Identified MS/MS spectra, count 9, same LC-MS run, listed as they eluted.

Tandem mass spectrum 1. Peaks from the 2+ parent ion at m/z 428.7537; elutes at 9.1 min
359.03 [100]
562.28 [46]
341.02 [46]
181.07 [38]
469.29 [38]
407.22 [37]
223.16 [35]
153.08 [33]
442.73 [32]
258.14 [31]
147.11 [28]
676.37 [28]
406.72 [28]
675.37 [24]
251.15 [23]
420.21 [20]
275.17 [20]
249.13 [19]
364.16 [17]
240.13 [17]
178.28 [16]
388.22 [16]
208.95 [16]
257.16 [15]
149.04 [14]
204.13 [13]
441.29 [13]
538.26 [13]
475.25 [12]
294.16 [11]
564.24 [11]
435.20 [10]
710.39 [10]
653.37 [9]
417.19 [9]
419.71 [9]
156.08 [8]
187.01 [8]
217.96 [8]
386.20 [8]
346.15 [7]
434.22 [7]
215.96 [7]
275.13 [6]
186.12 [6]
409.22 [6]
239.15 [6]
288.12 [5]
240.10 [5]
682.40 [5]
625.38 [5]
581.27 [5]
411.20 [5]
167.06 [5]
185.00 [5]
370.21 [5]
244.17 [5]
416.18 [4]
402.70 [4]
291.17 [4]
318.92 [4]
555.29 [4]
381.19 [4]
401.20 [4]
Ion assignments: y1 at 147.11, y2 at 204.13, y3 at 291.17, y4 at 388.22, b5 at 469.29, b7 at 653.37, b8 at 710.39, y2-H2O at 186.12, y4-H2O at 370.21, a5 at 441.29, a7 at 625.38, a8 at 682.40
Top candidate: ARGAIPSGK (fairly high)

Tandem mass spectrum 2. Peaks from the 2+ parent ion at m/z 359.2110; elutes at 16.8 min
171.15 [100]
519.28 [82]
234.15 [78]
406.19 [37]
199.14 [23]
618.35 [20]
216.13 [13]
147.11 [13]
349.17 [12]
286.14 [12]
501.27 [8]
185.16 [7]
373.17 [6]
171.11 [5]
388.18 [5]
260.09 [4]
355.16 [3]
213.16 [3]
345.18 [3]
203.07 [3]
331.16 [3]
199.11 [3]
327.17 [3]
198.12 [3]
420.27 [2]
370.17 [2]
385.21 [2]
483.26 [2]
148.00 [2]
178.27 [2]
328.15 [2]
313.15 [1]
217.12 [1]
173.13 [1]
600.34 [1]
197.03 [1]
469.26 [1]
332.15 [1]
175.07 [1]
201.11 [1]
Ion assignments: y1 at 147.11, y2 at 234.15, y3 at 349.17, y4 at 406.19, y5 at 519.28, y6 at 618.35, b2 at 199.14, y2-H2O at 216.13, y2-NH3 at 217.12, y3-H2O at 331.16, y3-NH3 at 332.15, y4-H2O at 388.18, y5-H2O at 501.27, y6-H2O at 600.34, a2 at 171.15, internal LG at 171.11, internal DS-CO at 175.07, internal VL-CO at 185.16, internal DS at 203.07, internal VL at 213.16, internal GDS at 260.09, internal LGD at 286.14, internal LGDS at 373.17, internal VLGD at 385.21
Top candidate: VVLGDSK (high)

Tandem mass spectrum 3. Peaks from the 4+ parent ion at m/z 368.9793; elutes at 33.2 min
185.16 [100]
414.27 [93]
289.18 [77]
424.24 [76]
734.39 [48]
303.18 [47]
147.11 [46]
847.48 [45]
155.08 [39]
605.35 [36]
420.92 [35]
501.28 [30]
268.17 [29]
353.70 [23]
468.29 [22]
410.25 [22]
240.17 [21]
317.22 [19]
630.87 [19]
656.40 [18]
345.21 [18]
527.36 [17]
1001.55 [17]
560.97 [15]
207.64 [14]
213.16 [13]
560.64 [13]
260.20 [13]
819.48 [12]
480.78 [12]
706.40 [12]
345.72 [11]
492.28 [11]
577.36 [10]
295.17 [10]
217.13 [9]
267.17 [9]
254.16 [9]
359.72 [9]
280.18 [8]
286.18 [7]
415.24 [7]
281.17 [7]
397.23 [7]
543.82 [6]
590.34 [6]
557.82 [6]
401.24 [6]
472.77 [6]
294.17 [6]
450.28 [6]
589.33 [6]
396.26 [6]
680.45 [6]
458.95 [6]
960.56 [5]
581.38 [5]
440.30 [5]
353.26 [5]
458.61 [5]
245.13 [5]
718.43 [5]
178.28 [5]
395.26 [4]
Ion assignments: y1 at 147.11, y2 at 260.20, y3 at 317.22, y4 at 414.27, y4++ at 207.64, y5 at 527.36, y6 at 656.40, y7++ at 397.23, y11++ at 630.87, y11+++ at 420.92, y12+++ at 458.61, b2 at 213.16, b6 at 680.45, y4-H2O at 396.26, a2 at 185.16, internal LPG at 268.17, internal PRLT at 468.29, internal PRLTH at 605.35, internal PRLTHE at 734.39, y12+++ M+1 at 458.95
Top candidate: VIPRLTHELPGIK (high)

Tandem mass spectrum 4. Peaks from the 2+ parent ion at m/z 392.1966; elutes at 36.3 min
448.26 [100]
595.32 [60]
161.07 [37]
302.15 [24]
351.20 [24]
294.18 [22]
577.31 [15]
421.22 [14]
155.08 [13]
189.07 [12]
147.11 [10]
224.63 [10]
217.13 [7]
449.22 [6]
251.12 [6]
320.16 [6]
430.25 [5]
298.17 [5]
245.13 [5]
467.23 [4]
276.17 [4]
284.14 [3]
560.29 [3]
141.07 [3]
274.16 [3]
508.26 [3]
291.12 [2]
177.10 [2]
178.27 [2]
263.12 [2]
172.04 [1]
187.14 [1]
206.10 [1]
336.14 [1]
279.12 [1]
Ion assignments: y1 at 147.11, y2 at 294.18, y3 at 351.20, y4 at 448.26, y4++ at 224.63, y5 at 595.32, y5++ at 298.17, b2 at 189.07, b3 at 336.14, y2-H2O at 276.17, y4-H2O at 430.25, a2 at 161.07, internal PG at 155.08, internal FP-CO at 217.13, internal FP at 245.13, internal MF-CO at 251.12, internal MF at 279.12, internal FPG at 302.15, internal FPGF at 449.22
Top candidate: GMFPGFK (high)

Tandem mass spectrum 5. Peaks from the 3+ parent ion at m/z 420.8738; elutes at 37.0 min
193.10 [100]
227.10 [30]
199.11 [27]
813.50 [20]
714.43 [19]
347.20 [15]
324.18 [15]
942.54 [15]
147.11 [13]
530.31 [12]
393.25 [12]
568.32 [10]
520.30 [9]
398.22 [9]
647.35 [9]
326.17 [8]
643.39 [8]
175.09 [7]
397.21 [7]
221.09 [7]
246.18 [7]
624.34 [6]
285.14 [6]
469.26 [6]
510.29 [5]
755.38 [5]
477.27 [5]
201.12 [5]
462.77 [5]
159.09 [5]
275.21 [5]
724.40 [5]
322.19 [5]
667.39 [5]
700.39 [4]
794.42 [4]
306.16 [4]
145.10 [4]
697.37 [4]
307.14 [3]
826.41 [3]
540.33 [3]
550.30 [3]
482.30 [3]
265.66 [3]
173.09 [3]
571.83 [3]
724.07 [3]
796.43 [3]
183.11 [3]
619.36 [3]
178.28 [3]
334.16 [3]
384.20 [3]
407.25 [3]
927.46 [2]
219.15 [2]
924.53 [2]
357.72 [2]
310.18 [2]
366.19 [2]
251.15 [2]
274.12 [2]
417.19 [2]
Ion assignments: y1 at 147.11, y2 at 275.21, y4 at 477.27, y5 at 624.34, y6 at 755.38, y7 at 826.41, y8 at 927.46, b2 at 334.16, b3-H2O at 417.19, a2 at 306.16, W immonium at 159.09
Top candidate: FWTAMFSDKK (fairly high)

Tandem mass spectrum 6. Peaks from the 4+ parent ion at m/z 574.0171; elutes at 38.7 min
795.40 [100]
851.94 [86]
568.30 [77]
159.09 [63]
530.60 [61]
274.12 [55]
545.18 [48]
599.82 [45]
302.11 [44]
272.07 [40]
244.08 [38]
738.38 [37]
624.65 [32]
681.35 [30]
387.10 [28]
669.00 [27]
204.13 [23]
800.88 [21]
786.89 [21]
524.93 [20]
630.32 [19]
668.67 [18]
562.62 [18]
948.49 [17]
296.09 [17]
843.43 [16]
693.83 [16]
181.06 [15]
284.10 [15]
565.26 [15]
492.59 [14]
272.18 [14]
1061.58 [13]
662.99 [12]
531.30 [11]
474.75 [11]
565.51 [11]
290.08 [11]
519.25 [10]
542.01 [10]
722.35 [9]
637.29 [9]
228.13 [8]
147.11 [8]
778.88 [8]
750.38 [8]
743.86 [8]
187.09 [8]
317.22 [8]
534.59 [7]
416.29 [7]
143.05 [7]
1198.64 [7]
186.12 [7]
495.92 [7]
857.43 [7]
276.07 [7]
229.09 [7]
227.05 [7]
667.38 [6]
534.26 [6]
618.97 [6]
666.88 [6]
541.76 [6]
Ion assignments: y1 at 147.11, y2 at 204.13, y3 at 317.22, y4 at 416.29, y8 at 948.49, y8++ at 474.75, y9 at 1061.58, y9++ at 531.30, y10 at 1198.64, y10++ at 599.82, y11++ at 681.35, y12++ at 738.38, y12+++ at 492.59, y13++ at 795.40, y13+++ at 530.60, y14++ at 851.94, y14+++ at 568.30, y15+++ at 630.32, y16+++ at 668.67, y17++++ at 541.76, b2 at 290.08, y2-H2O at 186.12, y13-NH3++ at 786.89, y14-NH3++ at 843.43, b2-H2O at 272.07, b3-H2O at 387.10, internal LN at 228.13, internal NN at 229.09, internal DW-CO at 274.12, internal C[Carbamidomethyl]D at 276.07, internal DW at 302.11, W immonium at 159.09, y17++++ M+1 at 542.01, y16+++ M+1 at 669.00
Top candidate: EC[Carbamidomethyl]DWLNNYHLTC[Carbamidomethyl]RDVIGK (high)

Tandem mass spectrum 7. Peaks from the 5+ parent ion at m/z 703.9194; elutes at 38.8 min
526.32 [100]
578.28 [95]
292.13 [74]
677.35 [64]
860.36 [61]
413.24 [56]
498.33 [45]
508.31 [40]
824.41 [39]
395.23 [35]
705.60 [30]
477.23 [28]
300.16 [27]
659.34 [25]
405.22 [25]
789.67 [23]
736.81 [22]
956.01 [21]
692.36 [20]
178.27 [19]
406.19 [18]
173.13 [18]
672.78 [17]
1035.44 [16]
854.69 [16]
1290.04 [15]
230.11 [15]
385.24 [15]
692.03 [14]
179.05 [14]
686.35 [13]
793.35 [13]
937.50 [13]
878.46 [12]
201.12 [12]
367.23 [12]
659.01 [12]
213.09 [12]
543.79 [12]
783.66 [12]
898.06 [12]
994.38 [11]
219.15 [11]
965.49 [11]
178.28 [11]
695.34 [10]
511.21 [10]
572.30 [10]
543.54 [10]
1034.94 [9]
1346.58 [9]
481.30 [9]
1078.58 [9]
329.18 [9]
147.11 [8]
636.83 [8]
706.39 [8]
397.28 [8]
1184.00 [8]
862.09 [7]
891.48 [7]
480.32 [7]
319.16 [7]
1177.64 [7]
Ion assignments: y1 at 147.11, y3 at 319.16, y4 at 406.19, y5 at 477.23, y6 at 578.28, y7 at 677.35, y8 at 824.41, y9 at 937.50, b12++ at 672.78, b13++ at 736.81, b14++ at 793.35, b17++ at 1034.94, b20++ at 1184.00, b20+++ at 789.67, b22++ at 1290.04, b22+++ at 860.36, b23++ at 1346.58, b23+++ at 898.06, y5-H2O++ at 230.11, y7-H2O at 659.34, internal PSNPD at 511.21, internal PDLFV at 572.30, b17++ M+1 at 1035.44
Top candidate: ENNYRGHGDSVDQLC[Carbamidomethyl]WHPSNPDLFVTASGDK (fairly high)

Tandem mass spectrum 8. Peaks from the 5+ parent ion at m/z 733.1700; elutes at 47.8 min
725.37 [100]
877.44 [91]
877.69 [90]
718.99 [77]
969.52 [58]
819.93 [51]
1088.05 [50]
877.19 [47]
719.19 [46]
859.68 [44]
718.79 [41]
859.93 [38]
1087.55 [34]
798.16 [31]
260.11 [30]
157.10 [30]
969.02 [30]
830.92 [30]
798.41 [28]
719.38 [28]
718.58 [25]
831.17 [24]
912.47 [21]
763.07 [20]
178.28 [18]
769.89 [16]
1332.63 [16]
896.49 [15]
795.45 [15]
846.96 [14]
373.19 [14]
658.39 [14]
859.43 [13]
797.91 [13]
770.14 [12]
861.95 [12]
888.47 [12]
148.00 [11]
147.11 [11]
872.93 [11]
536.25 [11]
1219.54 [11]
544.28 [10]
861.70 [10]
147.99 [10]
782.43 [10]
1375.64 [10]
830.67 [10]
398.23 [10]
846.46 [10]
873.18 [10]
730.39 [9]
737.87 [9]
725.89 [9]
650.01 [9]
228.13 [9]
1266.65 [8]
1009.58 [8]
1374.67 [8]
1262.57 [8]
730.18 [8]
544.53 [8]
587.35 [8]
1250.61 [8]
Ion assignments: y1 at 147.11, y5 at 587.35, y6 at 658.39, y7 at 795.45, y7++ at 398.23, y8 at 896.49, y9 at 1009.58, y15++ at 819.93, y16++ at 888.47, y18+++ at 650.01, y20++ at 1087.55, y20+++ at 725.37, y21+++ at 763.07, b2 at 157.10, b3 at 228.13, b12 at 1375.64, b25-H2O++ at 1374.67, internal PETAH at 536.25, y20++ M+1 at 1088.05
Top candidate: GVADMLEREC[Carbamidomethyl]TLLPETAHPDAAFQLTHAAQQLK (fairly high)

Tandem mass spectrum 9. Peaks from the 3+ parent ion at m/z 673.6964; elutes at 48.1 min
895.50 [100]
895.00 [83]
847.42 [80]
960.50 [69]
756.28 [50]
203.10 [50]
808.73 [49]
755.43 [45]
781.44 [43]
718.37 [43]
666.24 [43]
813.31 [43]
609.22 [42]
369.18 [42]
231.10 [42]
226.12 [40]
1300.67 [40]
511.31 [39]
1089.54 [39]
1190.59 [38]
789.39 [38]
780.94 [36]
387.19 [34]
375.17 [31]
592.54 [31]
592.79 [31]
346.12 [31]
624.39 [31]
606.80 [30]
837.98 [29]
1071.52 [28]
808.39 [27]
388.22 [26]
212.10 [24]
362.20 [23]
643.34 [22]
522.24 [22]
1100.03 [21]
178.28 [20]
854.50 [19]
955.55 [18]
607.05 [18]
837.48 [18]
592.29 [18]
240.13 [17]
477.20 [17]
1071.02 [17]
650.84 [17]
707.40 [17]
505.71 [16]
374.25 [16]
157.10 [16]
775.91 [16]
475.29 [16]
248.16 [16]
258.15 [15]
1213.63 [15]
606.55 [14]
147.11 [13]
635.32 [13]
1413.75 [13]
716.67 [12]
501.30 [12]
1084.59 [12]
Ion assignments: y1 at 147.11, y4 at 388.22, y5 at 501.30, y14++ at 780.94, y15++ at 837.48, y16++ at 895.00, b2 at 231.10, b3 at 346.12, y3-H2O++ at 157.10, a2 at 203.10, y14++ M+1 at 781.44, y15++ M+1 at 837.98, y16++ M+1 at 895.50
Top candidate: TEDLFENRLSSLIIGPSK (fairly high)

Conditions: The study covers Homo sapiens and Mus musculus. Sample details: genotype: JMJD5 wild type. Protease: trypsin. Mass spectrometer Orbitrap Fusion Lumos, fragmentation HCD.